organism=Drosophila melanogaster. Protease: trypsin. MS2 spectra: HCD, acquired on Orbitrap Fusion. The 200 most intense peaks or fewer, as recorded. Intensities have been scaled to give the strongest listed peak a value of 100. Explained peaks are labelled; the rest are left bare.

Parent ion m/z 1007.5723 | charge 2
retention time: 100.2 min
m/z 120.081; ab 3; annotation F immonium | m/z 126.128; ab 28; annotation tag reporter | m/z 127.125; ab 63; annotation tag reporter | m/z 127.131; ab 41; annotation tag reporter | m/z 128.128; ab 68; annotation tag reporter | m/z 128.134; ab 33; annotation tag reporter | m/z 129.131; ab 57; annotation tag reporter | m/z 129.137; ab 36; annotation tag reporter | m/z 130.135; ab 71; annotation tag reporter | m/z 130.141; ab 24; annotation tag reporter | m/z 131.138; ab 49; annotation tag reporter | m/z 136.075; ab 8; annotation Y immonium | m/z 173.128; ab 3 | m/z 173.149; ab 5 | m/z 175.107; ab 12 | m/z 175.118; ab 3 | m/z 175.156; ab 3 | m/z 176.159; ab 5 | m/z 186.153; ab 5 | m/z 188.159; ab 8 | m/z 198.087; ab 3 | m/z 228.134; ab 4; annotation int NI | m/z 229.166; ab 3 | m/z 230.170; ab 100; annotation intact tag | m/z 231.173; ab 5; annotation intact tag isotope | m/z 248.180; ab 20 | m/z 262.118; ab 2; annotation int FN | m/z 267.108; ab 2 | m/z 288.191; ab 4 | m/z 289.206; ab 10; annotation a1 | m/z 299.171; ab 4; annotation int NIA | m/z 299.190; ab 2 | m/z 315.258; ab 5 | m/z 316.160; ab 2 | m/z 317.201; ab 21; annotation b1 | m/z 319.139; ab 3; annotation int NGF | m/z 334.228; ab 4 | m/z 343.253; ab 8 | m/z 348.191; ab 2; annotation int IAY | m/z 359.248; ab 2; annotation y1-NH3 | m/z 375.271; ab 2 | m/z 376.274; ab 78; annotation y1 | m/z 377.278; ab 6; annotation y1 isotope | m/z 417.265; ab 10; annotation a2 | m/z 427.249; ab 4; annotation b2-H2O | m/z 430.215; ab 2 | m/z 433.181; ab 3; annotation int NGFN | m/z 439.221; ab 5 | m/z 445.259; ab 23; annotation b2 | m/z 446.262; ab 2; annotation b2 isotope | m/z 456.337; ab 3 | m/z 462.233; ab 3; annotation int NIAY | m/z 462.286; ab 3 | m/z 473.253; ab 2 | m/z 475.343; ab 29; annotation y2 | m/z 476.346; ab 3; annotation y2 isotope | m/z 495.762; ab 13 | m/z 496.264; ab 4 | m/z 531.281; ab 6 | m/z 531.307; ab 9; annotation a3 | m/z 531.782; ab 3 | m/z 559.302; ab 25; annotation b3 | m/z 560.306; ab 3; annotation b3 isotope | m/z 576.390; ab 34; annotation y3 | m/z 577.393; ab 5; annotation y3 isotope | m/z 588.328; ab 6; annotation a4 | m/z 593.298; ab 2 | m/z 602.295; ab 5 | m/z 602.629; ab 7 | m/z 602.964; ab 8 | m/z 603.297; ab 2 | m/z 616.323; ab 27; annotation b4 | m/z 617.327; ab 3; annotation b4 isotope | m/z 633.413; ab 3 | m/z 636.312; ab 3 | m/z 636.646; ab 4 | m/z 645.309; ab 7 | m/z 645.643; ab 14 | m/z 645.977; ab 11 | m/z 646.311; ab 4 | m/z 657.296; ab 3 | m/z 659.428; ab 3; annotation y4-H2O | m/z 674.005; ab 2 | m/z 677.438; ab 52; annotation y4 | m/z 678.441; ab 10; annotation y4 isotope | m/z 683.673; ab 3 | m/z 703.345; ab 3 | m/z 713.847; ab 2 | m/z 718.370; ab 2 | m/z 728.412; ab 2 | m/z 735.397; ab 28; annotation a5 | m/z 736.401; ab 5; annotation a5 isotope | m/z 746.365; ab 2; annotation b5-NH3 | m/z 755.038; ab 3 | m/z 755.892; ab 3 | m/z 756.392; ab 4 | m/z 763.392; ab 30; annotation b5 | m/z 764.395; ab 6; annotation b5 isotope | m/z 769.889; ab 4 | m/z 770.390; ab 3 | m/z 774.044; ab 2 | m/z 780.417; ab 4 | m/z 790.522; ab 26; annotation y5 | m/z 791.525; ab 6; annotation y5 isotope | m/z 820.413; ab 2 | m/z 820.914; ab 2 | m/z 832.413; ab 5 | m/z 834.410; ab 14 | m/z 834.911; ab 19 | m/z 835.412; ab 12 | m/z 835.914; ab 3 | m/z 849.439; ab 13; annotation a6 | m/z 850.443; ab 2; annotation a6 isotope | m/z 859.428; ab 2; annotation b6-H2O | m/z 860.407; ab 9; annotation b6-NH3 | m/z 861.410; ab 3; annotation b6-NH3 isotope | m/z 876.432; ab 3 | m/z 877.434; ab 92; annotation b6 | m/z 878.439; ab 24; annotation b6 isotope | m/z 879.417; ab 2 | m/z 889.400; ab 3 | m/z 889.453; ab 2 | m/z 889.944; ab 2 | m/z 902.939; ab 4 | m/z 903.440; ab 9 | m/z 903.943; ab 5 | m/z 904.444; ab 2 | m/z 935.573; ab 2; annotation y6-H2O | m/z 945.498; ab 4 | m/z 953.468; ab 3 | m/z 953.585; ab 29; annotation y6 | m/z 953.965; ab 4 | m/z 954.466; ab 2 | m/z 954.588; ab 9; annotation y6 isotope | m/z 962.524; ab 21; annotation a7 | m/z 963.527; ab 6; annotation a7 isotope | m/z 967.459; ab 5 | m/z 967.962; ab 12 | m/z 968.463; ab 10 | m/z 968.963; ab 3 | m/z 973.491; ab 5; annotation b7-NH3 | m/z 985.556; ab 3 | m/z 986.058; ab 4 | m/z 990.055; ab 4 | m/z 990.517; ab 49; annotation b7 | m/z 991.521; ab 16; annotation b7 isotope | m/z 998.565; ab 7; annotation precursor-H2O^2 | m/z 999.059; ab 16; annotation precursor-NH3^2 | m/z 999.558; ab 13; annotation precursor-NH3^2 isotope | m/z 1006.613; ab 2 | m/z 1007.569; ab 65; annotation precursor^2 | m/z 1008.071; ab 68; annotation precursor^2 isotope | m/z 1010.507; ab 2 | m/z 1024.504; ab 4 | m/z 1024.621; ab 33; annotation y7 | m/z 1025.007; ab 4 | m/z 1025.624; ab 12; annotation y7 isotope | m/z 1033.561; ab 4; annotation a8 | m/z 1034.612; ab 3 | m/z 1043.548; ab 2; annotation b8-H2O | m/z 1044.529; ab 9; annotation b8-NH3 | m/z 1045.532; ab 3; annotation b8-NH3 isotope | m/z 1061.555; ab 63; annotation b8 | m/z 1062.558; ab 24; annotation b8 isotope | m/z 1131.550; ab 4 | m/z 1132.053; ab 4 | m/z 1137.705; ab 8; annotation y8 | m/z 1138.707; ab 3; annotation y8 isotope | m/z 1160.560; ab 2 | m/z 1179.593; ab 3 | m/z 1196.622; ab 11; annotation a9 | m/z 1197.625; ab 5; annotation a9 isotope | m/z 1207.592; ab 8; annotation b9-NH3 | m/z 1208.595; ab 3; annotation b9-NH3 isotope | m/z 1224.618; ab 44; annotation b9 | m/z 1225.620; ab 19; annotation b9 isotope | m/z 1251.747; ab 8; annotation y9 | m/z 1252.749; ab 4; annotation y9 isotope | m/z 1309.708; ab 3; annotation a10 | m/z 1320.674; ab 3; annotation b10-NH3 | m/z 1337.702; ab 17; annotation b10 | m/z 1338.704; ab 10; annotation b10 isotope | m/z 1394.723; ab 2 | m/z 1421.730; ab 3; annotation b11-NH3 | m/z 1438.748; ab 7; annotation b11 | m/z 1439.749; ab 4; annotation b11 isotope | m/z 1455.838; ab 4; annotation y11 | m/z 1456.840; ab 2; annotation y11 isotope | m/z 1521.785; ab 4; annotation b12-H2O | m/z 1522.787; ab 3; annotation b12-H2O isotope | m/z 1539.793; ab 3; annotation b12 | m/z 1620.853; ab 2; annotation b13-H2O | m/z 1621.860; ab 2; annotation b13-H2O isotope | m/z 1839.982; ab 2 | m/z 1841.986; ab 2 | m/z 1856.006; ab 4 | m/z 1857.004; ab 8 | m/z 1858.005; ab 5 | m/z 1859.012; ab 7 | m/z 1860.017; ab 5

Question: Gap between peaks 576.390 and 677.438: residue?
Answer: Difference 101.048, in line with threonine (T) (residue mass 101.048).

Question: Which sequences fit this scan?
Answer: [TMT6plex]-SQNGFNIAYITTVK[TMT6plex] [99%]

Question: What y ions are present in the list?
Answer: y1, y2, y3, y4, y5, y6, y7, y8, y9 and y11.

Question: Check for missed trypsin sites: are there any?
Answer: None present.